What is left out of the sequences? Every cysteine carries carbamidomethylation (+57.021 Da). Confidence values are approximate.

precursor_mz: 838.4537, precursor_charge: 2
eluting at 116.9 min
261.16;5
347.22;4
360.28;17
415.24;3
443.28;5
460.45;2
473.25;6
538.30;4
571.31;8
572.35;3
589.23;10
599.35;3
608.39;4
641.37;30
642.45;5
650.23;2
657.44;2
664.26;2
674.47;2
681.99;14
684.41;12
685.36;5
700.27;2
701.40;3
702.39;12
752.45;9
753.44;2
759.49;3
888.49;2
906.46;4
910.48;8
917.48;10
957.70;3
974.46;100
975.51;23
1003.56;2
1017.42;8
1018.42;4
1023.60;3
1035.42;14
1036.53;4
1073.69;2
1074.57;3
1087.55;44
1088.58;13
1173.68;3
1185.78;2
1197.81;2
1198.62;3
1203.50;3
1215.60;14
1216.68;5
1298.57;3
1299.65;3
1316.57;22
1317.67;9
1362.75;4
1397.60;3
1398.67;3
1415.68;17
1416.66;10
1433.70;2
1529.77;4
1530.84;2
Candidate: ELAFKIGM[+15.9949]APEIVNK [98%]
Molecular formula: C76H126N18O22S | Backbone bonds with an ion: 11 of 14 | Organism: Bdellovibrio bacteriovorus | Precursor neutral mass: 1674.893 Da | Order not shown by the fragments: E1-L2, A9-P10, N14-K15
Fragment matches: 261.16 (y2) | 360.28 (y3) | 473.25 (y4) | 917.48 (y8) | 974.46 (y9) | 1087.55 (y10) | 1215.60 (y11) | 608.39 (y11²⁺) | 1362.75 (y12) | 681.99 (y12²⁺) | 1433.70 (y13) | 589.23 (b5) | 702.39 (b6) | 759.49 (b7) | 906.46 (b8) | 1074.57 (b10) | 1203.50 (b11) | 1316.57 (b12) | 1415.68 (b13) | 752.45 (y7-H2O) | 1198.62 (y11-NH3) | 443.28 (b4-H2O) | 571.31 (b5-H2O) | 684.41 (b6-H2O) | 888.49 (b8-H2O) | 1298.57 (b12-H2O) | 674.47 (a6) | 975.51 (y9 iso1) | 1088.58 (y10 iso1) | 1216.68 (y11 iso1) | 1317.67 (b12 iso1) | 1416.66 (b13 iso1)

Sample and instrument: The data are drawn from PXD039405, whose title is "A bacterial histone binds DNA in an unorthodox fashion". Sample details: organism: Bdellovibrio bacteriovorus; material: cells; extract: sucrose gradient top fraction (soluble cytosolic proteins); method: LTQ Orbitrap Velos, CID, 120 min stepped gradient. Protein cleavage by trypsin. Tandem mass spectra were obtained by CID. Fragment tolerance: 0.5 m/z.